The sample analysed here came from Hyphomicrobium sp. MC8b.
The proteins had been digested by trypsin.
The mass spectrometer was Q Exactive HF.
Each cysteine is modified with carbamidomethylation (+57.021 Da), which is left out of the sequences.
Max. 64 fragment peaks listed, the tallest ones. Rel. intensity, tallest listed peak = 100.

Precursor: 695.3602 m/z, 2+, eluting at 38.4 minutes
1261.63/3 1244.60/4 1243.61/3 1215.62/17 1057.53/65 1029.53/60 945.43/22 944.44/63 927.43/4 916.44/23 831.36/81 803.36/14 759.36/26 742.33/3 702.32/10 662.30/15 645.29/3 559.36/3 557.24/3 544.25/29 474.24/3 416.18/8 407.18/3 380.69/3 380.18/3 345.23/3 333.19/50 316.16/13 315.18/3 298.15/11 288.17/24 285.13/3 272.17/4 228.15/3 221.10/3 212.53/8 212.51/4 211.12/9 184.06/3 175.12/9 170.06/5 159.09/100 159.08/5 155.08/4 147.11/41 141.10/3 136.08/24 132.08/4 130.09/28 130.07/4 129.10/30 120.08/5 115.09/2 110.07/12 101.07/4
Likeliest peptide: ARNSDTGELLWK 99%
Modified residues: none
Elemental formula: C60H96N18O20
Monoisotopic mass: 1388.7048 Da
Precursor error: +0.7 ppm
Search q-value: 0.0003
Protein match: Methanol dehydrogenase (Cytochrome) large subunit apoprotein (SAMN04488557_2193, A0A1I7NHC5)
Order not shown by the fragments: A1-R2, N3-D5
Labelled peaks:
* 159.09 = Imm-W
* 831.36 = b8
* 1057.53 = b10
* 944.44 = b9
* 1029.53 = a10
* 333.19 = y2
* 147.11 = y1
* 129.10 = y1-H2O
* 544.25 = b5
* 130.09 = y1-NH3
* 916.44 = a9
* 1215.62 = a11
* 803.36 = a8
* 316.16 = y2-NH3
* 702.32 = b7
* 211.12 = b2-NH3
* 416.18 = b8^2+
* 159.08 = int. TG
* 927.43 = b9-NH3
* 559.36 = y4
* 1243.61 = b11
* 228.15 = b2
* 315.18 = y2-H2O
* 407.18 = b8-H2O^2+
* 645.29 = b6